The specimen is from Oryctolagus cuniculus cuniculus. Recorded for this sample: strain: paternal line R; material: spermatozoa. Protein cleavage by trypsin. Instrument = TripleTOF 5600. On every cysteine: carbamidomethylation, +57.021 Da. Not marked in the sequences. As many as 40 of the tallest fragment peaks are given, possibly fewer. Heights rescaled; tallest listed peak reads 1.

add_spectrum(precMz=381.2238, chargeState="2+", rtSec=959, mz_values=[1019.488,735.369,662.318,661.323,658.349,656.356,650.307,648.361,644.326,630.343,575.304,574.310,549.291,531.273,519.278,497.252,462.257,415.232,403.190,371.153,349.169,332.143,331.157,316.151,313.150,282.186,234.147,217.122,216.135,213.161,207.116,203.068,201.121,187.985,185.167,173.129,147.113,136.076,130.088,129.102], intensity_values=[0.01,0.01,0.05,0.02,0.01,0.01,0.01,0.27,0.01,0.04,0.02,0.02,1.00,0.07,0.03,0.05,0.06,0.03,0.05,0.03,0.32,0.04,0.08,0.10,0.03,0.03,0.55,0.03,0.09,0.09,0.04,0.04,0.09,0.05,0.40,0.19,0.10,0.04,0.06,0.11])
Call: LVSIDSK
Probability: 99%
Also possible: none in contention
PTMs: none; Chemical formula: C33H60N8O12; Precursor error: -0.0 ppm; Share of listed intensity explained: 80%; Backbone bonds with an ion: 6 of 6; Precursor neutral mass: 760.433 Da; Stretches of unproven order: none
Annotation:
| m/z | ion |
|---|---|
| 129.102 | y1-H2O |
| 130.088 | y1-NH3 |
| 147.113 | y1 |
| 185.167 | a2 |
| 203.068 | internal DS |
| 213.161 | b2 |
| 216.135 | y2-H2O |
| 217.122 | y2-NH3 |
| 234.147 | y2 |
| 282.186 | b3-H2O |
| 316.151 | internal SID |
| 332.143 | y3-NH3 |
| 349.169 | y3 |
| 462.257 | y4 |
| 531.273 | y5-H2O |
| 549.291 | y5 |
| 630.343 | y6-H2O |
| 648.361 | y6 |